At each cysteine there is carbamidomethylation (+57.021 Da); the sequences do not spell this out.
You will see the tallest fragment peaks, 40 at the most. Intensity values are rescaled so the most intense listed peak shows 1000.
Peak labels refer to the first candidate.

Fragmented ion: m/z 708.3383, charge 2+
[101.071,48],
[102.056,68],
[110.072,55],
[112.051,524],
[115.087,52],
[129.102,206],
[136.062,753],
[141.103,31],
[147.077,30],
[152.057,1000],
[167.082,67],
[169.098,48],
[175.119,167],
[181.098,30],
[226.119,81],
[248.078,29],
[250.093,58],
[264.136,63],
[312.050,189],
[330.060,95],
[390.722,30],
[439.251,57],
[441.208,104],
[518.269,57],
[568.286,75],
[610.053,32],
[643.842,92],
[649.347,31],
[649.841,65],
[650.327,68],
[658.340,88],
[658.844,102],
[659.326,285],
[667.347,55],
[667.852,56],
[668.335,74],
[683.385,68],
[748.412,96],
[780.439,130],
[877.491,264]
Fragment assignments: 175.12 y1 +R; 683.39 y6; 780.44 y7 +P; 390.72 y7++; 877.49 y8 +P; 439.25 y8++; 226.12 b2-H2O; 441.21 b5-H3PO4; 101.07 imm(Q)
Rank 1: KDGS(ph)APPPPVQSR
Probability correct: 0.90
Formula: C57H95N18O22P
Calculated monoisotopic mass: 1414.6606 Da
Matched intensity: 18%
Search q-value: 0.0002
From protein: Pre-mRNA polyadenylation factor fip-1 (fip-1, Q7SAX8)
Precursor neutral mass: 1414.662 Da

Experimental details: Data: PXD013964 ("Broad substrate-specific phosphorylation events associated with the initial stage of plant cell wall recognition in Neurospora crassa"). The biological source of the sample is Neurospora crassa. Digestion protease: trypsin. Instrument used: Q Exactive.